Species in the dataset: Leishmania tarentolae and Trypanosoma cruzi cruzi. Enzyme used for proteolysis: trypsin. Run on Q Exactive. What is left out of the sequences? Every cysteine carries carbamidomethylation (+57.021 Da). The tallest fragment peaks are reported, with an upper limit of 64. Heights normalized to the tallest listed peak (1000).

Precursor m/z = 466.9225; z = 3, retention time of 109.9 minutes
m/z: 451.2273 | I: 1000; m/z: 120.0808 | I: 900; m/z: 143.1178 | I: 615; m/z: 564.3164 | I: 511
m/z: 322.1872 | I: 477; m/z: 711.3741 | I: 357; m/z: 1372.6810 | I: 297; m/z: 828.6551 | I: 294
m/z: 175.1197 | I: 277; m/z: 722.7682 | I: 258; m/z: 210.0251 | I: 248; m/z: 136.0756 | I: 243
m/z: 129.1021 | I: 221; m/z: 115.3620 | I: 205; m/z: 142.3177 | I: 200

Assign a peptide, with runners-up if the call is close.
AVKQFNFIEFR
Assignment confidence: firm, 99%

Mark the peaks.
y1+ (175.1197) | y2+ (322.1872) | y3+ (451.2273) | y4+ (564.3164) | y5+ (711.3741) | a2+ (143.1178) | immonium F (120.0808)

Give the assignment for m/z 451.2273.
You are looking at y3+ at m/z 451.2273, which corresponds to the last 3 residues (EFR), charge 1+.

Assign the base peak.
The peak at m/z 451.2273 is y3+: the last 3 residues (EFR), charge 1+.